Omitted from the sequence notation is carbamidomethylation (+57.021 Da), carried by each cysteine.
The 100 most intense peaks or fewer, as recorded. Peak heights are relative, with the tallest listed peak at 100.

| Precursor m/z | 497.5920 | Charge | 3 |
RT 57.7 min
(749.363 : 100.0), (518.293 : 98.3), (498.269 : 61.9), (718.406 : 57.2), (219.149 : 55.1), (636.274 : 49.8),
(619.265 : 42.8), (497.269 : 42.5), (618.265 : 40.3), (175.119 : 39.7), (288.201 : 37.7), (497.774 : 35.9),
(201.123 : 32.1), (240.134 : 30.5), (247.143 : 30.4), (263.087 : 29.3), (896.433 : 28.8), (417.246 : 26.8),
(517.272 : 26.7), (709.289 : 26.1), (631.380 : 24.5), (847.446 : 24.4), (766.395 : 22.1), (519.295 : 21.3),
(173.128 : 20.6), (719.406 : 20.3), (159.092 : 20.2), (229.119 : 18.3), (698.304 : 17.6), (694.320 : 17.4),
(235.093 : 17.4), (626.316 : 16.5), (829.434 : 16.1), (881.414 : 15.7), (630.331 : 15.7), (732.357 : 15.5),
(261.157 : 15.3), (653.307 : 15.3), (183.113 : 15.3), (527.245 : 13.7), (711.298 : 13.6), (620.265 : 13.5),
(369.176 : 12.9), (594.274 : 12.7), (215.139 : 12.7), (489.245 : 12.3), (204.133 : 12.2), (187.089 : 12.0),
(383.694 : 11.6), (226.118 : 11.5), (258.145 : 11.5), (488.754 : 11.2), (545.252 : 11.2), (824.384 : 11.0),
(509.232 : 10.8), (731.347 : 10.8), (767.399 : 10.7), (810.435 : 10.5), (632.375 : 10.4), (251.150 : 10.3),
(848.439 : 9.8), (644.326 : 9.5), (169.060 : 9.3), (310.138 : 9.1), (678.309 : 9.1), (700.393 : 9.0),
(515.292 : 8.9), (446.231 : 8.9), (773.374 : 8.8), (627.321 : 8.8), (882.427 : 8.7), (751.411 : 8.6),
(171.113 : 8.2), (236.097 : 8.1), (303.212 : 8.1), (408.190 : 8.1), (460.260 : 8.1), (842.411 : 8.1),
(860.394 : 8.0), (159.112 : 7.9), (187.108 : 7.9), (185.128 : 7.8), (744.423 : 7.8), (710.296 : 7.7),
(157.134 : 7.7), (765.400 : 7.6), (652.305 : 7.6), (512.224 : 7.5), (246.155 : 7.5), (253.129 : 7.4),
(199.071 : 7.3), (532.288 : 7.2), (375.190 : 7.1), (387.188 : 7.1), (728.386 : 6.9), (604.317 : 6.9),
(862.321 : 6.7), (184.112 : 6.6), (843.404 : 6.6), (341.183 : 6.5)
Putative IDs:
* EKEASVESLTEIR [very high, 99%]
Monoisotopic mass: 1489.7624 Da
Bonds covered: 11 of 12
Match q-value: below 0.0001
Source protein: Deoxynucleotidyltransferase terminal-interacting protein 2 (Dnttip2, G3IG95)
Species: Cricetulus griseus
Precursor neutral mass: 1489.754 Da
Peak annotations: 175.119 (y1), 240.134 (b2-18), 258.145 (b2), 288.201 (y2), 369.176 (b3-18), 387.188 (b3), 417.246 (y3), 517.272 (y9(2+)), 518.293 (y4), 519.295 (y4 M+1), 527.245 (b5-18), 545.252 (b5), 626.316 (b6-18), 627.321 (b6-18 M+1), 631.380 (y5), 644.326 (b6), 700.393 (y6-18), 718.406 (y6), 719.406 (y6 M+1), 773.374 (b7), 829.434 (y7-18), 847.446 (y7), 860.394 (b8)

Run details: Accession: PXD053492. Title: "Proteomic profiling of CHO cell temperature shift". The origin of the sample is Cricetulus griseus. Sample details: strain: CHO-K1 (monoclonal antibody producing); material: cells; medium: SFM-II; treatment: 37 °C (no shift). Protein cleavage by trypsin. Instrument = Orbitrap Eclipse; fragmentation = HCD.